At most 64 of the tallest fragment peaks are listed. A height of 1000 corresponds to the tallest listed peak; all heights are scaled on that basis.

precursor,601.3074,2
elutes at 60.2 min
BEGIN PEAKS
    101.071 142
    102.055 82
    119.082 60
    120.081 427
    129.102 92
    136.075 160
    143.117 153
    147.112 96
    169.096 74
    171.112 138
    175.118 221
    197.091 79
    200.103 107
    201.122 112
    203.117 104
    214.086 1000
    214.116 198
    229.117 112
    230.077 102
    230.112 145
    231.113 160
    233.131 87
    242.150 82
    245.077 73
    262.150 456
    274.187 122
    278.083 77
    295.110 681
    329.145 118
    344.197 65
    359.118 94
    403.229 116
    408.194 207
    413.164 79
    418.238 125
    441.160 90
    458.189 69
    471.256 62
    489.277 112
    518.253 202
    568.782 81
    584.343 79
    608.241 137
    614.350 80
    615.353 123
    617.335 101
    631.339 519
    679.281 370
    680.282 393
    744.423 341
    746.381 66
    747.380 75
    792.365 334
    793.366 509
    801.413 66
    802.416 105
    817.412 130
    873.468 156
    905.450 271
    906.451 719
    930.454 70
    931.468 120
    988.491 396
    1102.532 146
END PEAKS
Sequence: VNDEIIDEVR
ID confidence: 0.99
Not ruled out: none close
Modifications: none
Calculated mass: 1200.5986 Da
Precursor error: +1.3 ppm
Intensity explained: 24%
Bond coverage: 9 of 9
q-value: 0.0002
Measured neutral mass: 1200.600 Da
Stretches of unproven order: none
Labelled peaks:
| m/z | ion |
|---|---|
| 631.339 | y5+ |
| 988.491 | y8+ |
| 744.423 | y6+ |
| 175.118 | y1+ |
| 518.253 | y4+ |
| 214.116 | b2+ |
| 873.468 | y7+ |
| 1102.532 | y9+ |
| 274.187 | y2+ |
| 329.145 | b3+ |
| 403.229 | y3+ |
| 359.118 | int(NDE) |
| 441.160 | b4-NH3+ |
| 102.055 | E immonium |
| 197.091 | b2-NH3+ |
| 458.189 | b4+ |
Likely also present: FM(ox)IIAC(cam)ADSR, charge 2, m/z 600.28; its peaks: y2+ 262.150, b2+ 295.110, b3+ 408.194, y5+ 608.241, y6+ 679.281, y7+ 792.365, y8+ 905.450

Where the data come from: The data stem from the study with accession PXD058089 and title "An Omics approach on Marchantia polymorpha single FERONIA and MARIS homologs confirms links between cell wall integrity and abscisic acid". The sample under study is from Marchantia polymorpha. Sample details: run type: fraction series; material: thallus with rhizoids; pooled conditions: Tak-1, Tak-2, Mpfer-1, Mpmri-1; extract: strong cation exchange fractionation; fraction: SCX fraction 5. Protein cleavage by trypsin. Fragmentation by HCD; spectra measured on Q Exactive Plus.